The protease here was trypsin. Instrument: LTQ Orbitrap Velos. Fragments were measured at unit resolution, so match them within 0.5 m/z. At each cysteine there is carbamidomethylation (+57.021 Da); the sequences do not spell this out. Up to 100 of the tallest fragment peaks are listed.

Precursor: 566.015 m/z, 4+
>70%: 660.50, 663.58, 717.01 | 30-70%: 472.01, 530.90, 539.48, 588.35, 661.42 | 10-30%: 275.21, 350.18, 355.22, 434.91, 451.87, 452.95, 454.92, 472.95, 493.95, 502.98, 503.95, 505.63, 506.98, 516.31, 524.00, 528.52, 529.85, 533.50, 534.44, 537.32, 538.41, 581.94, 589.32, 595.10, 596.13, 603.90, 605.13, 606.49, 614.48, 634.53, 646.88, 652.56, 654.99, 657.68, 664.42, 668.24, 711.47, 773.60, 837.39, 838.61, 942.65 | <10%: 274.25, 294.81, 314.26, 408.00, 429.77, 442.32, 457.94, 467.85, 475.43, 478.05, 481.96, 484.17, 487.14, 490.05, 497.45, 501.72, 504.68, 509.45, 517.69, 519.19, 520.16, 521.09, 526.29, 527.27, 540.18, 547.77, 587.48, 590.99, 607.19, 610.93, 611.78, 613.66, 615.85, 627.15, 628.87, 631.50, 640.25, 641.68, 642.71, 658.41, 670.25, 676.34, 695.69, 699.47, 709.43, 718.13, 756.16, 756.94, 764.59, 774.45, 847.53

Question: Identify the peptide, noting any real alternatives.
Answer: LCM[Oxidation]VRPCEQEPEQPTDKK
Match probability: 99%

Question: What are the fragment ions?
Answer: 275.21 y2, 588.35 y5, 942.65 y8, 472.01 y8²⁺, 663.58 y16³⁺, 717.01 y17³⁺, 274.25 b2, 520.16 b4, 676.34 b5, 660.50 b10²⁺, 837.39 b13²⁺, 658.41 b5-H2O, 773.60 b12²⁺ or b6, 589.32 y5 iso1

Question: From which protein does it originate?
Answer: CCN family member 3 (CCN3, P48745), residues 243 to 260.

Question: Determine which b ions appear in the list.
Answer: b2, b4, b5, b10 and b13.

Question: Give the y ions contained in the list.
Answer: y2, y5, y8, y16 and y17.